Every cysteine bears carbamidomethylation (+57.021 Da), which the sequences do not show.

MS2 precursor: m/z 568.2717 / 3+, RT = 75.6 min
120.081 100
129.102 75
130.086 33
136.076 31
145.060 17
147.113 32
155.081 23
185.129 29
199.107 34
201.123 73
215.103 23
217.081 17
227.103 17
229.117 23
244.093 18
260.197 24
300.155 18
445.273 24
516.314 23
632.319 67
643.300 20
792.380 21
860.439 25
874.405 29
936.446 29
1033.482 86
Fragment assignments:
- y1, 147.113
- y5, 632.319
- y7, 860.439
- b2, 215.103
- y1-H2O, 129.102
- y1-NH3, 130.086
Suggested sequence: VDLAAEDEDIENLEK, high
Modified residues: none; Formula: C71H115N17O31; Theoretical neutral mass: 1701.7945 Da; Bond coverage: 4 of 14; Organism: Streptococcus mutans; Neutral mass: 1701.793 Da

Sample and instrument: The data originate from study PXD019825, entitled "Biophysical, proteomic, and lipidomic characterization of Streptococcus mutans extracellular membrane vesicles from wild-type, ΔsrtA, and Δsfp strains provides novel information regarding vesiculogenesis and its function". The sample was obtained from Streptococcus mutans serotype C. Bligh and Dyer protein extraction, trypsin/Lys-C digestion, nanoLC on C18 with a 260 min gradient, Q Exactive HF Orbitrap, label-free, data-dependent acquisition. Experimental condition: material: cytoplasmic membrane; medium: Terleckyj defined medium; genotype: sfp deletion. For digestion, trypsin was used. Instrument of acquisition: Q Exactive HF.